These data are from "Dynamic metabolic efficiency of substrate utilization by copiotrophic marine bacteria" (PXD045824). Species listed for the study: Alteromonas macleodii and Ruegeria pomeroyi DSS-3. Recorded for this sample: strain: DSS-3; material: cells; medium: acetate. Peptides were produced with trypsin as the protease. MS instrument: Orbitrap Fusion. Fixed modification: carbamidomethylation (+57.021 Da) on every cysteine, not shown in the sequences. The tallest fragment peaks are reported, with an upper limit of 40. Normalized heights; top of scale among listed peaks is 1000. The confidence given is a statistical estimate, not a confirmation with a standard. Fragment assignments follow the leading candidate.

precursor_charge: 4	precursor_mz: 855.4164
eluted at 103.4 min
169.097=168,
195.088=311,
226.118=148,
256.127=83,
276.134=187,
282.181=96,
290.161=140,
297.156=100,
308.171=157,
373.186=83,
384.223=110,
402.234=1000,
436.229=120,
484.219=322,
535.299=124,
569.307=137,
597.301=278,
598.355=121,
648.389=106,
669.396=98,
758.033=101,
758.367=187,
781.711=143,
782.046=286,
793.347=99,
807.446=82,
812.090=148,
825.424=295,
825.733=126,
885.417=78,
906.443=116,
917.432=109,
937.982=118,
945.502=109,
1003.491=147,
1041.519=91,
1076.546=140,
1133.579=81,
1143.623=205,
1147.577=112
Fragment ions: 402.234 is y4, 598.355 is y6, 669.396 is y7, 945.502 is y9, 1076.546 is y10, 1147.577 is y11, 885.417 is y16(2+), 195.088 is b2, 308.171 is b3, 436.229 is b4, 535.299 is b5, 648.389 is b6, 825.424 is b15(2+), 937.982 is b17(2+), 1003.491 is b18(2+), 758.033 is b20(3+), 781.711 is b21(3+), 917.432 is b24(3+), 384.223 is y4-18, 290.161 is b3-18, 169.097 is internal-AP, 226.118 is internal-PQ, 256.127 is internal-PGT, 758.367 is b20(3+)+i, 782.046 is b21(3+)+i
ID: HGIQVLSPQVGDRFDPQMHEAMFEAPVPGTK (prob. 90%)
Mods: none; Formula: C151H232N42O45S2; Theoretical neutral mass: 3417.6598 Da; Precursor error: -6.8 ppm; Explained intensity: 68%; Bond coverage: 14 of 30; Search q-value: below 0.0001; From protein: Protein GrpE (grpE, Q5LWF4); Protein positions: 125-155; Precursor neutral mass: 3417.636 Da